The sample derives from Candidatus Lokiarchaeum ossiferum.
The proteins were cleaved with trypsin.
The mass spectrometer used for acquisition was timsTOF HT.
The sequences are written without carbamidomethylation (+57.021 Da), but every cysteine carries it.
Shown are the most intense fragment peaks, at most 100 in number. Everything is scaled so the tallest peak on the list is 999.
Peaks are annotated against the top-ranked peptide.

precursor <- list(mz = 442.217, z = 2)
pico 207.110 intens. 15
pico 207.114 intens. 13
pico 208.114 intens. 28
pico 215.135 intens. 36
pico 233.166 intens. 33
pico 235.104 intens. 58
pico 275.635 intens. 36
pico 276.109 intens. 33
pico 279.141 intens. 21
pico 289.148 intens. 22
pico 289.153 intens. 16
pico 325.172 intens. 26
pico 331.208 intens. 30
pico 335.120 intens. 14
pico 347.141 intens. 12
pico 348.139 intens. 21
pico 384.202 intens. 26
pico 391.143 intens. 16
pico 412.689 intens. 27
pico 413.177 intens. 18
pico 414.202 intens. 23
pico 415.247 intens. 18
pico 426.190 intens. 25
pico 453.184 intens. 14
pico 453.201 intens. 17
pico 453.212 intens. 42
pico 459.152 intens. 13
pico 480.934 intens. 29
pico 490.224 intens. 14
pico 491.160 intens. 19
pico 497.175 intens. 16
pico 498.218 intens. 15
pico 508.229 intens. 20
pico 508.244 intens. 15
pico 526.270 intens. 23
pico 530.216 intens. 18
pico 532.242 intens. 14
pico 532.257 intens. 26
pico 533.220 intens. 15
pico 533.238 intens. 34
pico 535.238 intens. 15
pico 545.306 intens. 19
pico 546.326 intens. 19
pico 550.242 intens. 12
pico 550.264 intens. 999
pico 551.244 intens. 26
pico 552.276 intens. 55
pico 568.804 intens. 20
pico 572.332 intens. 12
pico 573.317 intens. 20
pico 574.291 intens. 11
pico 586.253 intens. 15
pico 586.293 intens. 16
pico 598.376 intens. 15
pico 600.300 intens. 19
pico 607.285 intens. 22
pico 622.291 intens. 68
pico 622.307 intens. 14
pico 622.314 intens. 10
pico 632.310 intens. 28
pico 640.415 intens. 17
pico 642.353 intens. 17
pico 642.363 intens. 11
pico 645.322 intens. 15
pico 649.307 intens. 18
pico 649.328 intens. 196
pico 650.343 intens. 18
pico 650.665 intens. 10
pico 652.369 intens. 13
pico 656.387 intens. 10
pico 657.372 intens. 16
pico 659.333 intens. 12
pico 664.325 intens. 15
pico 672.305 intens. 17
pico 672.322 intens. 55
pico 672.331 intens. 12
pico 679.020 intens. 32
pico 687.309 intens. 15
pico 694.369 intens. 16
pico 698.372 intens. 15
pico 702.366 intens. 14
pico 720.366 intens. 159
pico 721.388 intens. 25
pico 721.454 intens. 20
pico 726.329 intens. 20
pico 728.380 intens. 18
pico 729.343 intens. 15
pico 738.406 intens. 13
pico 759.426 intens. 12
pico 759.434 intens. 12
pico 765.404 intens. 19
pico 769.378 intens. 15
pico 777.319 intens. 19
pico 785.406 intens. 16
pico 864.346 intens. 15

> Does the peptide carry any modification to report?
No.

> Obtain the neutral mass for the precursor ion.
It comes to 882.419 Da, via (m/z − 1.00728) × 2.

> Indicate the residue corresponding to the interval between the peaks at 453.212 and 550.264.
For a gap of 97.052, the match is proline (P), with residue mass 97.053.

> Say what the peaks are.
y3 +YDR: 453.212
y4 +P: 550.264
y4^2: 275.635
y5 +V: 649.328
y5^2: 325.172
y6 +A: 720.366
b2 +YA: 235.104
y4-18: 532.257
y4-17: 533.238
y5-17: 632.310
y6-18: 702.366
a2: 207.114

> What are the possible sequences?
YAVPYDR
Chance of being right: 95%

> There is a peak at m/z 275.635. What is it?
Identity of m/z 275.635: y4^2 - the last 4 residues (PYDR), charge 2+.

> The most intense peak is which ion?
m/z 550.264 is y4: the last 4 residues (PYDR), charge 1+.